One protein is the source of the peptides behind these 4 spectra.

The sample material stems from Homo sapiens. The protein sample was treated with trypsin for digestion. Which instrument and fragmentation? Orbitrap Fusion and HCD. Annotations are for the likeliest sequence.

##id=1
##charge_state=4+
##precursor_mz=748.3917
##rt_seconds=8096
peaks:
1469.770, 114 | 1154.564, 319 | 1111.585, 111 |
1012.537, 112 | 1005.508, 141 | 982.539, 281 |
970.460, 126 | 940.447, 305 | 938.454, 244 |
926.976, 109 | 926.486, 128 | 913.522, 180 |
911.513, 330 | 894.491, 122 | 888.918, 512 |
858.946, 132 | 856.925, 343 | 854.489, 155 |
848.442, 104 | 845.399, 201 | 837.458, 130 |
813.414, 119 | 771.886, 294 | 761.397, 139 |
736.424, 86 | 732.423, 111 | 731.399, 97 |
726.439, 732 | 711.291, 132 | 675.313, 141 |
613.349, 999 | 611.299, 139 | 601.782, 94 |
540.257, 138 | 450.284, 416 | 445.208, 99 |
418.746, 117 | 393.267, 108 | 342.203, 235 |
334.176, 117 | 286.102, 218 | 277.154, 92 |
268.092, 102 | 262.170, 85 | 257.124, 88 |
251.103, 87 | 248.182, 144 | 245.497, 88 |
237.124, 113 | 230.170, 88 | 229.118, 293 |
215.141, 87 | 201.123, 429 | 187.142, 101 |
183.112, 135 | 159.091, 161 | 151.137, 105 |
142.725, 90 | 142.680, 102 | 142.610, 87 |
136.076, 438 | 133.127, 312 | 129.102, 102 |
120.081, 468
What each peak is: {"613.349": "y5", "726.439": "y6", "120.081": "imm(F)", "136.076": "imm(Y)", "201.123": "a2", "450.284": "y4", "911.513": "y8", "133.127": "y1-H2O", "229.118": "b2", "982.539": "y9", "342.203": "b3", "854.489": "y7", "761.397": "y13++", "540.257": "int. K[+4.0251]DYE", "858.946": "b14++", "837.458": "y7-NH3", "894.491": "y8-NH3", "334.176": "int. LYG", "418.746": "y7-H2O++", "1469.770": "b12", "1111.585": "y10", "393.267": "y3", "151.137": "y1", "277.154": "int. LY", "257.124": "int. AGQ", "736.424": "b6", "262.170": "y2-H2O"}
Best hit: LDIFK[+4.0251]DFQEETVK[+4.0251]DYEAGQLYGLEK[+4.0251] (confident, 99%)

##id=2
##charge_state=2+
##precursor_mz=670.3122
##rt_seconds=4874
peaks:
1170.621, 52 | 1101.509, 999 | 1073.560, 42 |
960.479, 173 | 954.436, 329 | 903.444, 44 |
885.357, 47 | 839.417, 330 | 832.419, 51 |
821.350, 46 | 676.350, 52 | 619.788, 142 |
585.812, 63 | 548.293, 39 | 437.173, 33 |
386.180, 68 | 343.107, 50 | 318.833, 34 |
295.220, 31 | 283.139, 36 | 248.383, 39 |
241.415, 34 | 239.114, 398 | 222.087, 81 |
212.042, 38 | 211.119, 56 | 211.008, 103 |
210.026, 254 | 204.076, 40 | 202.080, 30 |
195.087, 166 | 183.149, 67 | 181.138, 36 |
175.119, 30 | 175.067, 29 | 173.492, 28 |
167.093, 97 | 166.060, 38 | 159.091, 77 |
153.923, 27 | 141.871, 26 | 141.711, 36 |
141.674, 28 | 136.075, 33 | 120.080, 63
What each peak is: {"1101.509": "y8", "239.114": "b2", "839.417": "y6", "954.436": "y7", "619.788": "y9++", "386.180": "b3", "120.080": "imm(F)", "211.119": "a2", "676.350": "y5", "548.293": "y4", "181.138": "y1", "136.075": "imm(Y)"}
Best hit: THFDYQFGYR[+6.0201] (confident, 99%)

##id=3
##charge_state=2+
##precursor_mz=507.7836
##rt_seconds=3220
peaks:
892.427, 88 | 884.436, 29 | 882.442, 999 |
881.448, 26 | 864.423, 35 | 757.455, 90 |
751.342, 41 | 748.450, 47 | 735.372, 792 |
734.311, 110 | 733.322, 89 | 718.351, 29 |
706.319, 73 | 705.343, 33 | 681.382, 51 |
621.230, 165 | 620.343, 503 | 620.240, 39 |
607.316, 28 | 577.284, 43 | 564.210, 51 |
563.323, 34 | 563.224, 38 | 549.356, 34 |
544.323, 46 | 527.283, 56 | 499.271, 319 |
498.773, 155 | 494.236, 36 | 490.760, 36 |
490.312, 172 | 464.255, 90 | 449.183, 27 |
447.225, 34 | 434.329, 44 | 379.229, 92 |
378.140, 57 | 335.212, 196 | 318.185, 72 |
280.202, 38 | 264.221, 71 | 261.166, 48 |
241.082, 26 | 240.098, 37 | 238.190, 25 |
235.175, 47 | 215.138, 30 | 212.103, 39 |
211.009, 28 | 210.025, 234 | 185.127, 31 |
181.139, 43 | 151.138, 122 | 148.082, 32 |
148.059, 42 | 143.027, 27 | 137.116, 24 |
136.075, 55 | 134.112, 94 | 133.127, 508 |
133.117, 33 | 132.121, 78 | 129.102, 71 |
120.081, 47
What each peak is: {"882.442": "y8", "735.372": "y7", "620.343": "y6", "499.271": "prec-NH3++", "335.212": "y3", "464.255": "y4", "318.185": "y3-NH3", "261.166": "y2-NH3", "120.081": "imm(F)", "181.139": "y1", "864.423": "y8-H2O", "563.323": "y5", "447.225": "y4-NH3", "718.351": "y7-NH3"}
Best hit: K[+4.0251]FDGVEGPR[+6.0201] (confident, 99%)

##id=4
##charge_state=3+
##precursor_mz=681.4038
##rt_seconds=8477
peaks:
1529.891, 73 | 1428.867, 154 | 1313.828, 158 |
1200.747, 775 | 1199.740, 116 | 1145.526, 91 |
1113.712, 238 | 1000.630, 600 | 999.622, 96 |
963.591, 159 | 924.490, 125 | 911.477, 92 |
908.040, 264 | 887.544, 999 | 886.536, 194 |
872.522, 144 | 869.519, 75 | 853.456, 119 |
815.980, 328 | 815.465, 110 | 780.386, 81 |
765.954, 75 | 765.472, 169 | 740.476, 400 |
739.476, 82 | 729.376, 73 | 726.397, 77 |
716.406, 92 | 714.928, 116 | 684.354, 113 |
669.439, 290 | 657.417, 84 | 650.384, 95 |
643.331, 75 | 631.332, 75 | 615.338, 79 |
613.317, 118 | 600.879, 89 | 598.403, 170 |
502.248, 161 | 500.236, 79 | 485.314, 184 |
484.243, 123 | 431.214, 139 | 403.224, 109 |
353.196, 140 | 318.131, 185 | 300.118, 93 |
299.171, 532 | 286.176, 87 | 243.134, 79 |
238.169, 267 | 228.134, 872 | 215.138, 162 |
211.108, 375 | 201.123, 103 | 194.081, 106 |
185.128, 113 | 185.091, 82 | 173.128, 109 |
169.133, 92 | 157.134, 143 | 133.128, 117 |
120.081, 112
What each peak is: {"887.544": "y8", "228.134": "b2", "1200.747": "y11", "1000.630": "y9", "299.171": "b3", "740.476": "y7", "211.108": "b2-NH3", "815.980": "y15++", "669.439": "y6", "238.169": "y2", "908.040": "y17++", "1113.712": "y10", "318.131": "int. TTD", "485.314": "y4", "598.403": "y5", "215.138": "int. LT", "1313.828": "y12", "1428.867": "y13", "872.522": "y16++", "157.134": "int. AL-CO", "353.196": "y3", "431.214": "int. LTTD", "133.128": "y1-H2O", "714.928": "y13++", "185.128": "int. AL", "120.081": "imm(F)", "173.128": "int. IS-CO", "201.123": "int. IS", "300.118": "int. TTD-H2O", "911.477": "b9-H2O", "600.879": "y11++", "286.176": "int. ALT", "657.417": "y12++", "1529.891": "y14", "729.376": "b7"}
Best hit: VQALTTDISLIFAALK[+4.0251]DSK[+4.0251] (confident, 99%)

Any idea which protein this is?
La-related protein 1 (LARP1, Q6PKG0).

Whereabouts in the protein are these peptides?
THFDYQFGYR (357-366), KFDGVEGPR (367-375), VQALTTDISLIFAALKDSK (447-465), LDIFKDFQEETVKDYEAGQLYGLEK (968-992).

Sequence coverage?
Coverage 6% (63/1096 residues).